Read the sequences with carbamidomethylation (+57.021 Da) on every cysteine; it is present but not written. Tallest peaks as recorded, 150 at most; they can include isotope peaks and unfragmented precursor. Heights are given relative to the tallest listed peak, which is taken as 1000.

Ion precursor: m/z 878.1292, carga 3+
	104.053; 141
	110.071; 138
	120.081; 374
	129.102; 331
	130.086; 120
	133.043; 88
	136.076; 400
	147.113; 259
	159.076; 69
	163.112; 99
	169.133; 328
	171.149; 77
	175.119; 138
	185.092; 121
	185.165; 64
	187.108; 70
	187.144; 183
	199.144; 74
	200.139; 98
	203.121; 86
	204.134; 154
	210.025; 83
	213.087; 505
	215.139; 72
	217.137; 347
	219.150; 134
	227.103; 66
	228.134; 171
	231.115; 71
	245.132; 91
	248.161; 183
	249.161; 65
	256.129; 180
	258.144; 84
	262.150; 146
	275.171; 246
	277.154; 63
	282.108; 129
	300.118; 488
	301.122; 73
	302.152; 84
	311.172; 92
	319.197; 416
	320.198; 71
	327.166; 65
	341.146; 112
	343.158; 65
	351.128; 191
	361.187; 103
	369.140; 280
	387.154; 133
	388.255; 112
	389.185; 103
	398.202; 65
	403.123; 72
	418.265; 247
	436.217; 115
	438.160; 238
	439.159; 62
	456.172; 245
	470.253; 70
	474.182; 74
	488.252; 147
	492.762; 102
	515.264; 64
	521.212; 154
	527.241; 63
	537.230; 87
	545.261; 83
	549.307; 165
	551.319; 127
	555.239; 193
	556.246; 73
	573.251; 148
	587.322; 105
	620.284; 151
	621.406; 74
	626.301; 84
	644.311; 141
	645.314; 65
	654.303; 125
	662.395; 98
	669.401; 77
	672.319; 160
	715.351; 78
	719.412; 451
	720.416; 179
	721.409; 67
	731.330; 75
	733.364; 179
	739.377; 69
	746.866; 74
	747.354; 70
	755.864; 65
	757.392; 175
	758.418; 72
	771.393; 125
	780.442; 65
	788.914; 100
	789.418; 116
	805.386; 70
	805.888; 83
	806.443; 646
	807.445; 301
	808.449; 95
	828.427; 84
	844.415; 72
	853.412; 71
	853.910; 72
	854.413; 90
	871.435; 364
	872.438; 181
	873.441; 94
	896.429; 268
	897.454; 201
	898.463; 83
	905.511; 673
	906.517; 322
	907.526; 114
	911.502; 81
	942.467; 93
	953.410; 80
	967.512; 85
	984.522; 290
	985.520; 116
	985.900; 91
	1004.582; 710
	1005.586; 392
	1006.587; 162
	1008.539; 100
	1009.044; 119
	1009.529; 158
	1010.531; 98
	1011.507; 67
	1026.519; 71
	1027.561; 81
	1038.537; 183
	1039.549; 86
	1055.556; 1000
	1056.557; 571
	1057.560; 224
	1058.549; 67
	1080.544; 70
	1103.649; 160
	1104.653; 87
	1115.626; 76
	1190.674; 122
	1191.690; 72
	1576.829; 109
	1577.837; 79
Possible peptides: {"TGPMKEINLAPDSSSVVVSGLMVATK as its M+1 isotope": 0.90}
Mods: none; Elemental formula: C113H195N29O38S2; Intensity explained: 60%; Source protein: Fibronectin (FN1, P02751); Residues: 1853-1878; Taxon: Homo sapiens; Observed mass: 2631.366 Da (M+1 peak); Residues the ladder does not order: T1-G2, M4-K5, P11-S14
Labelled peaks:
104.053  M immonium
129.102  y1-H2O
130.086  y1-NH3
147.113  y1
159.076  b2
171.149  internal VV-CO
185.092  internal PD-CO
187.108  internal SV
199.144  internal VV
203.121  internal MV-CO
213.087  internal PD
217.137  internal LM-CO
228.134  a3
231.115  internal MV
245.132  internal LM
248.161  y2
256.129  b3
258.144  internal KE
282.108  internal PDS-H2O
300.118  internal PDS
301.122  internal PDS M+1
302.152  internal GLM
319.197  y3
320.198  y3 M+1
387.154  internal PDSS
389.185  internal MKE
418.265  y4
436.217  b8^2
474.182  internal PDSSS
492.762  b9^2
515.264  b5
549.307  y5
573.251  internal PDSSSV
626.301  b6-H2O
644.311  b6
645.314  b6 M+1
662.395  y6
719.412  y7
720.416  y7 M+1
739.377  b7-H2O
755.864  b15-H2O^2
757.392  b7
788.914  y16^2
789.418  y8-NH3
805.888  b16-NH3^2
806.443  y8
807.445  y8 M+1
808.449  y8 M+2
854.413  b8-NH3
871.435  b8
872.438  b8 M+1
873.441  b8 M+2
905.511  y9
906.517  y9 M+1
907.526  y9 M+2
984.522  b9
985.520  b9 M+1
1004.582  y10
1005.586  y10 M+1
1006.587  y10 M+2
1027.561  a10
1038.537  b10-NH3
1039.549  b10-NH3 M+1
1055.556  b10
1056.557  b10 M+1
1057.560  b10 M+2
1103.649  y11
1104.653  y11 M+1
1190.674  y12
1576.829  y16
1577.837  y16 M+1

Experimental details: Sample source (organism): Homo sapiens. Peptides were produced with trypsin as the protease. The data were collected using HCD fragmentation.